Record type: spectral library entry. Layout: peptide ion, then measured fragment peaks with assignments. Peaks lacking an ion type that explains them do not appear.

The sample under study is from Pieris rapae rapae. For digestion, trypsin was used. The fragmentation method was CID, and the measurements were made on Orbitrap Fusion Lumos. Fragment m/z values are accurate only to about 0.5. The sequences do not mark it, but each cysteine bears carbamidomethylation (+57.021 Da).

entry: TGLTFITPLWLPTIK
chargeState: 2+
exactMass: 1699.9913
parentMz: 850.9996
mz: [967.44,1068.43,1181.42,1069.50,968.38,1182.59,458.11,1243.46,571.19,757.31,633.25,1328.49,1130.57,1429.57,1430.64,502.09,1244.63,520.10]
h: [10000,9700,8594,6715,5515,3922,3782,3751,3723,3109,2530,2127,1981,1890,1853,1852,1436,1415]
ann: ["y8","y9","y10","y9+i","y8+i","y10+i","y4","b11","y5","y6","b6","y11","b10","y12","y12+i","b5-H2O","b11+i","b5"]
Reliability: 99%

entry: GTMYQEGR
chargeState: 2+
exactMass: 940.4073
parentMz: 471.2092
mz: [462.24,392.19,489.08,652.22,653.22,783.24,361.12,489.98,271.99,343.08,232.03,362.05]
h: [10000,4466,1883,1801,896,875,807,615,609,497,344,185]
ann: ["precursor-H2O²⁺","y6²⁺","y4","y5","y5+i","y6","y3","y4+i","b3-H2O","y3-H2O","y2","y3+i"]
Reliability: 98%